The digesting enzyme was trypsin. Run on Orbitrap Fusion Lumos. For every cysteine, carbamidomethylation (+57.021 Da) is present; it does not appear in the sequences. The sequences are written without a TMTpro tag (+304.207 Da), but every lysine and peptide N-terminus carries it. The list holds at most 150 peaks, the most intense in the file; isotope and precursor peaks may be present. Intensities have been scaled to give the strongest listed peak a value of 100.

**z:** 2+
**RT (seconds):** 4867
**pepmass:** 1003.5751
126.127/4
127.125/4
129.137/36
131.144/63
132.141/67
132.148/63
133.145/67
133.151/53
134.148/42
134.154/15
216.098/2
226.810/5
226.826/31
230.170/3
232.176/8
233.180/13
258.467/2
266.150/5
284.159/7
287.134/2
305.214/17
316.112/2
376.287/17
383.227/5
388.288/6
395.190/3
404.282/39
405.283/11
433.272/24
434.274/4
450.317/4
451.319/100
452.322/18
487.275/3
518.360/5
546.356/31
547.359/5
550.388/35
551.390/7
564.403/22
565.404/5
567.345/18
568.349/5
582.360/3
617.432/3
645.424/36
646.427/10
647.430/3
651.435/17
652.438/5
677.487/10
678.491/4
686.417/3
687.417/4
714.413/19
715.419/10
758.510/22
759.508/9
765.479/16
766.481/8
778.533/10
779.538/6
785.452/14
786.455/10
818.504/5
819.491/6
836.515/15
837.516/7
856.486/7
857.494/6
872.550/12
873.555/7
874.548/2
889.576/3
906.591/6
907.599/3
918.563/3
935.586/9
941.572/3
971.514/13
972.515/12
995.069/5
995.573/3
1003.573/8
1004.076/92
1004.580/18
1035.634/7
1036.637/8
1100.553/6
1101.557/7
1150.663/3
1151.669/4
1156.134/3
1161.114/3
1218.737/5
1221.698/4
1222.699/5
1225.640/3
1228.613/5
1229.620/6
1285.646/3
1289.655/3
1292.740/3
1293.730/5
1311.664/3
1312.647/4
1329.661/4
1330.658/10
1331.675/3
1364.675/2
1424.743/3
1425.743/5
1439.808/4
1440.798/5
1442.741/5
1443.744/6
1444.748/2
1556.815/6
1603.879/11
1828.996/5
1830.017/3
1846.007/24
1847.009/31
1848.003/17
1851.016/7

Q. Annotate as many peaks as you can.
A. [(451.319, "y1 +K"), (564.403, "y2 +L"), (677.487, "y3 +L"), (778.533, "y4 +T"), (906.591, "y5 +Q"), (1035.634, "y6 +E"), (1150.663, "y7 +D"), (1221.698, "y8 +A"), (1292.740, "y9 +A"), (1439.808, "y10 +F"), (404.282, "b1 +V"), (567.345, "b2 +Y"), (714.413, "b3 +F"), (785.452, "b4 +A"), (856.486, "b5 +A"), (971.514, "b6 +D"), (1100.553, "b7 +E"), (1228.613, "b8 +Q"), (1329.661, "b9 +T"), (1442.741, "b10 +L"), (1424.743, "b10-H2O"), (376.287, "a1"), (686.417, "a3"), (995.069, "precursor-NH3^2"), (1003.573, "precursor^2"), (316.112, "internal ADE"), (305.214, "tag ion"), (126.127, "tag reporter"), (127.125, "tag reporter"), (129.137, "tag reporter"), (131.144, "tag reporter"), (132.141, "tag reporter"), (132.148, "tag reporter"), (133.145, "tag reporter"), (133.151, "tag reporter"), (134.148, "tag reporter"), (134.154, "tag reporter"), (405.283, "b1 13C"), (452.322, "y1 13C"), (565.404, "y2 13C"), (568.349, "b2 13C"), (678.491, "y3 13C"), (715.419, "b3 13C"), (779.538, "y4 13C"), (786.455, "b4 13C"), (857.494, "b5 13C"), (907.599, "y5 13C"), (972.515, "b6 13C"), (995.573, "precursor-NH3^2 13C"), (1036.637, "y6 13C"), (1101.557, "b7 13C"), (1151.669, "y7 13C"), (1222.699, "y8 13C"), (1229.620, "b8 13C"), (1425.743, "b10-H2O 13C"), (1443.744, "b10 13C"), (1444.748, "b10 13C2")]

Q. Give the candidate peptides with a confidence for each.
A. VYFAADEQTLLK
ID confidence: 99%

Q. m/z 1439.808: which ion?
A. At m/z 1439.808: y10, corresponding to the last 10 residues (FAADEQTLLK), charge 1+.

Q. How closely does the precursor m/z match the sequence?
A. Taking 1003.5763 as the calculated m/z, the error equals -1.2 ppm.

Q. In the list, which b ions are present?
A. b1, b2, b3, b4, b5, b6, b7, b8, b9 and b10.

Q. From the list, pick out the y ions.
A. y1, y2, y3, y4, y5, y6, y7, y8, y9 and y10.